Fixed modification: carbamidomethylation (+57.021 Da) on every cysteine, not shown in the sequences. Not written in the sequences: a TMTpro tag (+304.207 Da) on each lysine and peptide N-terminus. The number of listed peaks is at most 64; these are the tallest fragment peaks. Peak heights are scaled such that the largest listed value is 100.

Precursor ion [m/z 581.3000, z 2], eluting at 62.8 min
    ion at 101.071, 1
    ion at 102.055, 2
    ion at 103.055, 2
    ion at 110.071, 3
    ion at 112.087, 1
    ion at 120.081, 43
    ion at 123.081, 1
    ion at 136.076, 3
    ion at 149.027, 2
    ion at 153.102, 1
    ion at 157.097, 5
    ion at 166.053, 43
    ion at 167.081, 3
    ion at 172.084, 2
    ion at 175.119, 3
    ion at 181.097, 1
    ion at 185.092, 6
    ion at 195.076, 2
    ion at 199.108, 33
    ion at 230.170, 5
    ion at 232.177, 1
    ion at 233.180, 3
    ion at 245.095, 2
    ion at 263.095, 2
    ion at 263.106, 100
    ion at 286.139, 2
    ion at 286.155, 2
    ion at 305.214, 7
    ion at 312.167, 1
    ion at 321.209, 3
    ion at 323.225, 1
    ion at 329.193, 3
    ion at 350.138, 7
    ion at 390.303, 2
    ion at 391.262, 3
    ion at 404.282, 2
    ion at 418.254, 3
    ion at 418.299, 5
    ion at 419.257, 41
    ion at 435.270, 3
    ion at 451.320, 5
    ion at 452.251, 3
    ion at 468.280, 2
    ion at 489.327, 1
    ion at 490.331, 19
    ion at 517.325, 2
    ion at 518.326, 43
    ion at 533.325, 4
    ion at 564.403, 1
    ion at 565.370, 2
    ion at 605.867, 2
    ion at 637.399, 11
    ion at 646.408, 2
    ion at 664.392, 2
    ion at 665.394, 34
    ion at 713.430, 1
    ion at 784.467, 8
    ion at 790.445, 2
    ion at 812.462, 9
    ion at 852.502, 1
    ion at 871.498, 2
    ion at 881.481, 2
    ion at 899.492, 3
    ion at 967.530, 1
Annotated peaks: 166.053 y1 +M(+15.99), 263.106 y2 +P, 350.138 y3 +S, 419.257 b1 +N, 518.326 b2 +V, 665.394 b3 +F, 812.462 b4 +F, 899.492 b5 +S, 102.055 y1-CH4SO, 199.108 y2-CH4SO, 245.095 y2-H2O, 286.139 y3-CH4SO, 881.481 b5-H2O, 391.262 a1, 490.331 a2, 637.399 a3, 784.467 a4, 871.498 a5, 157.097 internal SP-CO, 167.081 internal SP-H2O, 185.092 internal SP, 120.081 imm. F, 305.214 tag ion
Possible sequences:
  NVFFSPM(+15.99)	99%
Modified residues: oxidation on M7 | Formula: C48[13C]7H81N9[15N]2O14S | Intensity explained: 83% | Precursor neutral mass: 1160.585 Da | Specificity: one end was not made by the enzyme | Order not fixed by the main ion series: none

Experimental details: Organism: Homo sapiens. Sample details: strain: PC3; fraction: 17. Proteins were cut into peptides with trypsin. Measured on Q Exactive (HCD).